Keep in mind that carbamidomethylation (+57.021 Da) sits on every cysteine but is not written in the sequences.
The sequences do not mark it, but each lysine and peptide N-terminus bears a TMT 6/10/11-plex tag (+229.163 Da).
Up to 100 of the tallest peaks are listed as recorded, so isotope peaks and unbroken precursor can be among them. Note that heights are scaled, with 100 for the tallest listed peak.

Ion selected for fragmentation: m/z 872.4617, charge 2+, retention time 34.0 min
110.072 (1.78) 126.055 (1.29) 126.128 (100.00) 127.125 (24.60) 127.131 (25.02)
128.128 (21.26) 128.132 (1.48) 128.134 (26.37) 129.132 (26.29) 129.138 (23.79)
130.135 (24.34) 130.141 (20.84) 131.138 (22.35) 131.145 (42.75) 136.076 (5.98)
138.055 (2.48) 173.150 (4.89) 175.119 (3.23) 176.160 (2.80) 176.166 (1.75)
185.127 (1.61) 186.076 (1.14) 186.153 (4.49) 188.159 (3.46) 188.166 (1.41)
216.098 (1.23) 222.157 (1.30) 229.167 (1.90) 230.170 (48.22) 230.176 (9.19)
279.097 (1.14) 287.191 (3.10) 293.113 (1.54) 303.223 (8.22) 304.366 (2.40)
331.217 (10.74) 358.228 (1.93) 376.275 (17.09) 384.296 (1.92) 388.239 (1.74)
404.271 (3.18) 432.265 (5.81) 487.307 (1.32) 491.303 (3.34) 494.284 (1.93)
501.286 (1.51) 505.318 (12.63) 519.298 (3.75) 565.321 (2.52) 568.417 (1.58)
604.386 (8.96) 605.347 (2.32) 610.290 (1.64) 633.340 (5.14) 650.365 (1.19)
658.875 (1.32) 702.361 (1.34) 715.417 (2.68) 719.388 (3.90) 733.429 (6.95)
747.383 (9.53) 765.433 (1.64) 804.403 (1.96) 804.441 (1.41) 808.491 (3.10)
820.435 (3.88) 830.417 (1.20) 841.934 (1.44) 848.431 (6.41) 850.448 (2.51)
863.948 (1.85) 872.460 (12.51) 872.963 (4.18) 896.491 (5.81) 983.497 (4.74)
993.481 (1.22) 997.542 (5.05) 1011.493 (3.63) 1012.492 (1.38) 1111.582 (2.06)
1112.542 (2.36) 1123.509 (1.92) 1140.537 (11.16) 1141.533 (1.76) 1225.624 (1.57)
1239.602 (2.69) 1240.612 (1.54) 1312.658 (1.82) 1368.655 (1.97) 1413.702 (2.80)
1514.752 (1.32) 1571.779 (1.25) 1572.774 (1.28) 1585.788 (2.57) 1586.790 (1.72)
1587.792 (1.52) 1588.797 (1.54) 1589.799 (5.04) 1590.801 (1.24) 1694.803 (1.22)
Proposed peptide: TTSNNTYEVEK (prob. 0.99)
Calculated mass: 1742.9092 Da | Precursor error: -0.2 ppm | Intensity explained: 86% | Bond coverage: 10 of 10 | Source protein: DNA-directed RNA polymerase III subunit RPC1 (POLR3A, O14802) | Protein positions: 1246-1256 | Precursor neutral mass: 1742.909 Da
Fragment ions:
reporter	126.128
intact tag	230.170
reporter	131.145
reporter	128.134
reporter	129.132
reporter	127.131
reporter	127.125
reporter	130.135
reporter	129.138
reporter	131.138
reporter	128.128
reporter	130.141
y1	376.275
y2	505.318
precursor^2	872.460
b8	1140.537
b1	331.217
b5	747.383
y3	604.386
a1	303.223
y4	733.429
b6	848.431
Y immonium	136.076
b2	432.265
y5	896.491
b4	633.340
y6	997.542
a7	983.497
precursor^2 isotope	872.963
a5	719.388
a6	820.435
b3	519.298
b7	1011.493
a3	491.303
a2	404.271
y10	1413.702
b9	1239.602
y4-H2O	715.417
a8	1112.542
a4	605.347
y7	1111.582
b10	1368.655
b8-NH3	1123.509
precursor-NH3^2	863.948
y9	1312.658
b8 isotope	1141.533
y8	1225.624
internal-YE	293.113
b9 isotope	1240.612
b3-H2O	501.286
reporter	128.132
b7 isotope	1012.492
y2-H2O	487.307
internal-NT	216.098
b7-H2O	993.481
b6-H2O	830.417

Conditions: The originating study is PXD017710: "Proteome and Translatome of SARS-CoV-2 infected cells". The biological source of the sample is Homo sapiens. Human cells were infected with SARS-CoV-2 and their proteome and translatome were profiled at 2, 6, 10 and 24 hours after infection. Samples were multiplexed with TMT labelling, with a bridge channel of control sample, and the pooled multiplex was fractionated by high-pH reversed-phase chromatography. Protease: trypsin. The peptide ions were fragmented by HCD; the mass spectrometer was Q Exactive HF.